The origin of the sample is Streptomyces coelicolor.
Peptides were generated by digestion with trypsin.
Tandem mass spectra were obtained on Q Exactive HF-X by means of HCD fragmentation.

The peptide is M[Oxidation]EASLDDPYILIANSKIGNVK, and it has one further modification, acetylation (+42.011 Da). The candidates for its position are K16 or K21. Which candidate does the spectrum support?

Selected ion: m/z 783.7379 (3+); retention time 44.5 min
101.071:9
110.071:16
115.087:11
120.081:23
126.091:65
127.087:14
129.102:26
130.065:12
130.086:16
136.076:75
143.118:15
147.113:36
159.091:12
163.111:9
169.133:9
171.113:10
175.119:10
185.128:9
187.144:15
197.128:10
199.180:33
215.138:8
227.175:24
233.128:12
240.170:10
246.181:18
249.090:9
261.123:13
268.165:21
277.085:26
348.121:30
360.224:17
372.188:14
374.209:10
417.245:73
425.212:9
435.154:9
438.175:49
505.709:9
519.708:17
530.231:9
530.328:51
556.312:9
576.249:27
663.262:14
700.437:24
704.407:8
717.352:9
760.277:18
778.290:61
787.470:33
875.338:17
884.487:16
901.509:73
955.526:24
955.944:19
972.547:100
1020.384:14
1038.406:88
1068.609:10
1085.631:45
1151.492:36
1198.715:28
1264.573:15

Evidence: y1 at 147.113, y4 at 417.245 and y5 at 530.328. Fits K16. Does not fit K21. The site is K16: M[Oxidation]EASLDDPYILIANSK[Acetyl]IGNVK.

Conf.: very high
Peak assignments: 126.091 is Imm-K(ac)-NH3, 129.102 is y1-H2O, 130.086 is y1-NH3, 136.076 is Imm-Y, 143.118 is Imm-K(ac), 147.113 is y1, 171.113 is internal IG, 185.128 is internal IA, 199.180 is internal IL-CO, 227.175 is internal IL, 233.128 is internal PY-CO, 246.181 is y2, 249.090 is a2, 261.123 is internal PY, 277.085 is b2, 348.121 is b3, 360.224 is y3, 372.188 is internal NSK[Acetyl], 374.209 is internal PYI, 417.245 is y4, 435.154 is b4, 530.231 is b5-H2O, 530.328 is y5, 663.262 is b6, 700.437 is y6, 760.277 is b7-H2O, 778.290 is b7, 787.470 is y7, 875.338 is b8, 884.487 is y8-NH3, 901.509 is y8, 955.526 is y9-NH3, 972.547 is y9, 1038.406 is b9, 1068.609 is y10-NH3, 1085.631 is y10, 1151.492 is b10, 1198.715 is y11, 1264.573 is b11